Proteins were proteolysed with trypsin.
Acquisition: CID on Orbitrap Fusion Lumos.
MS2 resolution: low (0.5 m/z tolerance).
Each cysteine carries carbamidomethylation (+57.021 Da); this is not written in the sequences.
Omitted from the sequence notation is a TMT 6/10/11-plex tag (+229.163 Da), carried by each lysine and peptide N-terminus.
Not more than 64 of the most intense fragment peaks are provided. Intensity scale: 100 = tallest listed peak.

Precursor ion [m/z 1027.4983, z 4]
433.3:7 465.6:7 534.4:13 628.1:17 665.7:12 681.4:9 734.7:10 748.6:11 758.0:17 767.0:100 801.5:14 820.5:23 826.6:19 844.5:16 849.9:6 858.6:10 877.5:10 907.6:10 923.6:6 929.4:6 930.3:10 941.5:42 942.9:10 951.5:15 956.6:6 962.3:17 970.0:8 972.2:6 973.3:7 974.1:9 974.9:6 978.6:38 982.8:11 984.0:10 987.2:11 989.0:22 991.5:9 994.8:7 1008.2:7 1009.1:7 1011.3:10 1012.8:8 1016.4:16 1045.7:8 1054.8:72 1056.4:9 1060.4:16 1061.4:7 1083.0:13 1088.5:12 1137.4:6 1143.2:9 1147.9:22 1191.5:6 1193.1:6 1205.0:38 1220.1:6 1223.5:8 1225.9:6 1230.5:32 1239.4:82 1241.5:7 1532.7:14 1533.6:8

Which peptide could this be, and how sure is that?
- KDIDHETVVEEQIIGENS(+79.97)PPDYSEYM(+15.99)TGK (99%)

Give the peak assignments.
| m/z | ion |
|---|---|
| 433.3 | y2 |
| 534.4 | y3 |
| 681.4 | y4 |
| 844.5 | y5 |
| 973.3 | y6 |
| 1060.4 | y7 |
| 1223.5 | y8 |
| 1532.7 | y11 |
| 767.0 | y11²⁺ |
| 907.6 | y13²⁺ |
| 972.2 | y14²⁺ |
| 748.6 | b9²⁺ |
| 877.5 | b11²⁺ |
| 941.5 | b12²⁺ |
| 1054.8 | b14²⁺ |
| 1083.0 | b15²⁺ |
| 1147.9 | b16²⁺ |
| 1205.0 | b17²⁺ |
| 962.3 | b21³⁺ |
| 1143.2 | b25³⁺ |
| 801.5 | y12-H3PO4²⁺ |
| 951.5 | y15-H3PO4²⁺ |
| 991.5 | y15-H2O²⁺ |
| 1008.2 | y16-H3PO4²⁺ |
| 1239.4 | b18-H3PO4²⁺ |
| 826.6 | y5-H2O or b18-H3PO4³⁺ |
| 1061.4 | y7+i |
| 1533.6 | y11+i |

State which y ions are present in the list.
y2, y3, y4, y5, y6, y7, y8, y11, y13 and y14.

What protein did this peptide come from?
Transcriptional repressor protein YY1 (YY1, P25490), residues 230 to 258.

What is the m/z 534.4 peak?
At m/z 534.4 the ion is y3, which denotes the last 3 residues (TGK), charge 1+.